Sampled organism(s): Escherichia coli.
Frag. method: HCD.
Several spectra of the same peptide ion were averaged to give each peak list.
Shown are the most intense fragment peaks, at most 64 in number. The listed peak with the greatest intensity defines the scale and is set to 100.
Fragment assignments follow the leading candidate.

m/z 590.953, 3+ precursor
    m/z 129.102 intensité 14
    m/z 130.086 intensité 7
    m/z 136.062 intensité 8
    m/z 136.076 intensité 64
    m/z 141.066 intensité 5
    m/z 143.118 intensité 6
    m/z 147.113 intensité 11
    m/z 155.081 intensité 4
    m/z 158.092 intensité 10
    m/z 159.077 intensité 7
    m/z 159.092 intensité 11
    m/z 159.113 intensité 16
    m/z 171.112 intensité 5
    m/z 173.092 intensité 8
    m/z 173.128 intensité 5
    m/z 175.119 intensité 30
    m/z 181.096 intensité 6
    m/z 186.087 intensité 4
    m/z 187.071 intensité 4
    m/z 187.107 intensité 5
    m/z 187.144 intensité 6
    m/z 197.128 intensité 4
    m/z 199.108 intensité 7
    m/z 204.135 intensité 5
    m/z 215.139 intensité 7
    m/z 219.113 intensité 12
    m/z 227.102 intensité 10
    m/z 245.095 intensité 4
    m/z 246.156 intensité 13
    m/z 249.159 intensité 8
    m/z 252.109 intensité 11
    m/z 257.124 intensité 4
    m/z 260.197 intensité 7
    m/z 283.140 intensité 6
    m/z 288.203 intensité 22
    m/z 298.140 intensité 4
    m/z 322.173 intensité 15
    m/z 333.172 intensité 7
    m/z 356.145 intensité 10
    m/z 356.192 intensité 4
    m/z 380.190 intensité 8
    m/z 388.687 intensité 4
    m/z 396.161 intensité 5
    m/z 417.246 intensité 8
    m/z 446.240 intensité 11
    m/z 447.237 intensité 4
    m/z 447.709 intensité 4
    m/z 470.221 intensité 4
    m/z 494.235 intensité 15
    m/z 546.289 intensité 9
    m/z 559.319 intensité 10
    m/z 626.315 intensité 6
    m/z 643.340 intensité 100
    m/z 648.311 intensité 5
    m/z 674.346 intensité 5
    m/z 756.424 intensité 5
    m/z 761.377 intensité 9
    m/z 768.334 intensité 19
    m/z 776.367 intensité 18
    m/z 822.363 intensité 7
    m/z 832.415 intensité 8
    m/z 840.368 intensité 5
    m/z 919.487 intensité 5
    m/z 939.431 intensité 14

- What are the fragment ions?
  175.119 y1; 776.367 b9-CH4SO; 939.431 b10; 246.156 y2; 158.092 y1-NH3; 559.319 y5; 761.377 y7; 832.415 y8; 822.363 b9-H2O; 396.161 b5; 674.346 y6; 840.368 b9; 470.221 b10++

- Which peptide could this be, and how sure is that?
  GGSGHPM(ox)VTVASDIAEAR
Assignment confidence: 99%

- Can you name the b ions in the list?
  b5, b9 and b10.

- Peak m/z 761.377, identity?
  What appears at m/z 761.377 is y7, namely the last 7 residues (SDIAEAR), charge 1+.

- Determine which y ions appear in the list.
  y1, y2, y5, y6, y7 and y8.